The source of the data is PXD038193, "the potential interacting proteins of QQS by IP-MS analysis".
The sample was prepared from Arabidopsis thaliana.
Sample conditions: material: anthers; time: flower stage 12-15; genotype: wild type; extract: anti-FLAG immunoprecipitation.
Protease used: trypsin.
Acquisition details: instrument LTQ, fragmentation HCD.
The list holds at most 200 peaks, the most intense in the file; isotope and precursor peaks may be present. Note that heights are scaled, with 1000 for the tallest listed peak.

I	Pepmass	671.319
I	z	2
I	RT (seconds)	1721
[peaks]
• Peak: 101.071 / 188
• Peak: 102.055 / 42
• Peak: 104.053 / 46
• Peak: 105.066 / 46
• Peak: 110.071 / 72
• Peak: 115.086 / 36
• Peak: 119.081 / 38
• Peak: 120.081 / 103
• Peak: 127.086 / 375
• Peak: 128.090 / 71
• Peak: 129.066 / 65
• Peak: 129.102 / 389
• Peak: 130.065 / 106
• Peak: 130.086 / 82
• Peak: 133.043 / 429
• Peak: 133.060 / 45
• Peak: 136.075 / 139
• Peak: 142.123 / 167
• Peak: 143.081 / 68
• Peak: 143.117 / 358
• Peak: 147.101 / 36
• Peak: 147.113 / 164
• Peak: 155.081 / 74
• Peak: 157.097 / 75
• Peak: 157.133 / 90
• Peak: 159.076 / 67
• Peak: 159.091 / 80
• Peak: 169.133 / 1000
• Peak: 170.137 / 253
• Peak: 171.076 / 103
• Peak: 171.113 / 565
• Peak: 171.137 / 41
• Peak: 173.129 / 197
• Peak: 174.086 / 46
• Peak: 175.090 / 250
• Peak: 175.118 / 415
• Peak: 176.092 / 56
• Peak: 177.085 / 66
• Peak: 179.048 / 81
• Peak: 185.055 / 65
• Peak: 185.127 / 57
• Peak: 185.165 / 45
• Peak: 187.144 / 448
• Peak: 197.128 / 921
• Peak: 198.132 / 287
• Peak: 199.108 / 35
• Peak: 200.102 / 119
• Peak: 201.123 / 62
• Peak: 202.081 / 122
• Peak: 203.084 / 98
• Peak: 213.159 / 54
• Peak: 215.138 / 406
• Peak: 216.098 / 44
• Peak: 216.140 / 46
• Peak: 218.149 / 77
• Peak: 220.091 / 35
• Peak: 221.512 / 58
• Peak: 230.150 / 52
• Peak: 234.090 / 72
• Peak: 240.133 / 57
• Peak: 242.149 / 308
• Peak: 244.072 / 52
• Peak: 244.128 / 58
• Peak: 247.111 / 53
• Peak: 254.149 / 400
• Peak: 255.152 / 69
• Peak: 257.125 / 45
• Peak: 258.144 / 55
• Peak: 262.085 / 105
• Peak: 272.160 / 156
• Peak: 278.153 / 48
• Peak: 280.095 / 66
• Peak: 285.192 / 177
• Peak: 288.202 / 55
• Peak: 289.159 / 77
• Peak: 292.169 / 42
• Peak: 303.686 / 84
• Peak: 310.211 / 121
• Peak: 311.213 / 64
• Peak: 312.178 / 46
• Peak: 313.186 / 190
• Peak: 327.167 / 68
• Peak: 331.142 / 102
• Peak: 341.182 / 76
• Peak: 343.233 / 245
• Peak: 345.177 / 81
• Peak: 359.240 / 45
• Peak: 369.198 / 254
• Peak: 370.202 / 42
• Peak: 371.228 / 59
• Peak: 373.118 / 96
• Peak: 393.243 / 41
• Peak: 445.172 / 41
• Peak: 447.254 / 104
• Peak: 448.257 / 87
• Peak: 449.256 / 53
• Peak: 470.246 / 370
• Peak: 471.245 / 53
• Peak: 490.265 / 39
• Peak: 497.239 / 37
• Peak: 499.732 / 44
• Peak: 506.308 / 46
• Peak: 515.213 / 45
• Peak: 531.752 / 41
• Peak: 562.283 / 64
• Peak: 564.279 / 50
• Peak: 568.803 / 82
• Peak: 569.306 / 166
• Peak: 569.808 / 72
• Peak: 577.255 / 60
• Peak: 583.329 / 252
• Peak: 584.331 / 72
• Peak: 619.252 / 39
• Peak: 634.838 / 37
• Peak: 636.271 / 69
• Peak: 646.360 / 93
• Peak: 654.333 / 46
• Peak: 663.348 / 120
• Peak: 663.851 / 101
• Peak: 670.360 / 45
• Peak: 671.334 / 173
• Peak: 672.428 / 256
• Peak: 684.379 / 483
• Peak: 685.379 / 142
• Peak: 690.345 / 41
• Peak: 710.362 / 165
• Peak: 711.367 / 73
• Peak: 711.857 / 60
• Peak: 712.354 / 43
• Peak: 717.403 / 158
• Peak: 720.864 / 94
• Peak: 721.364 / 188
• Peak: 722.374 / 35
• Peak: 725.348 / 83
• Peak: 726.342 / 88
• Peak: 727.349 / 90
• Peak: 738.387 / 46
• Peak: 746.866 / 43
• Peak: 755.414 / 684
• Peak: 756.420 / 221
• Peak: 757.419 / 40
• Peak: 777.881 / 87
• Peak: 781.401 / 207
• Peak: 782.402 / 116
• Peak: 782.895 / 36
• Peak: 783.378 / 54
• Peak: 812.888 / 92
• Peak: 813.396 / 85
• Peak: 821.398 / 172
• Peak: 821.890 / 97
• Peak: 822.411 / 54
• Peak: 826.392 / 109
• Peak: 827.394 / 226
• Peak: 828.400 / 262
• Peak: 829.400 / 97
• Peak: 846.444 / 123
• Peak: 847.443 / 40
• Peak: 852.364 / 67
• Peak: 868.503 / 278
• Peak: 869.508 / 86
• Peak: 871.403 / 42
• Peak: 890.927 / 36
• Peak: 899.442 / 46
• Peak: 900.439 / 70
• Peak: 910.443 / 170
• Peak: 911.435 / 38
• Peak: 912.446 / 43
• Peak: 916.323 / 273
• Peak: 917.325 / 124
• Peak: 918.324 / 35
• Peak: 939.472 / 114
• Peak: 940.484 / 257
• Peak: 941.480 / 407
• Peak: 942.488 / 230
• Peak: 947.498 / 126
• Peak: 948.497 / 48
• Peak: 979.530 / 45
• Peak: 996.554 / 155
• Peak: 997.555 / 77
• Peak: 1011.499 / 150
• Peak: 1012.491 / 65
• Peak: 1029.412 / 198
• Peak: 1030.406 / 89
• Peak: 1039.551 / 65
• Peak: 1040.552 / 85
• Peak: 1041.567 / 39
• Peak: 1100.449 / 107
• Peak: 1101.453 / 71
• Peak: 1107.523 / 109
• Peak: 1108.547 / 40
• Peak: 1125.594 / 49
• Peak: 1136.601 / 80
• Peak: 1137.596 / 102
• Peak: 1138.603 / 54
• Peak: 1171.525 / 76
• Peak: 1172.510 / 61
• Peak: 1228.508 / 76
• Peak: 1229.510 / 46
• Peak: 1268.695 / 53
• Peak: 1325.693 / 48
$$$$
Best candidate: AVC(cam)TEAGM(ox)FALR (prob. 90%)
Modifications: carbamidomethylation on C3 and oxidation on M8
Calculated mass: 1340.6217 Da
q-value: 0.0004
Order taken from the database: A1-V2, G7-M8
Fragment annotation:
mz,ion
102.06,E immonium
104.05,M immonium
120.08,F immonium
133.04,C(cam) immonium
143.12,a2
171.11,b2
175.12,y1
288.20,y2
331.14,b3
359.24,y3
497.24,y9-H2O²⁺
506.31,y4
577.26,y10-H2O²⁺
710.36,y6
711.37,y6 iso1
717.40,y7-CH4SO
781.40,y7
782.40,y7 iso1
846.44,y8-CH4SO
847.44,y8-CH4SO iso1
910.44,y8
947.50,y9-CH4SO
948.50,y9-CH4SO iso1
1011.50,y9
1107.52,y10-CH4SO
1171.53,y10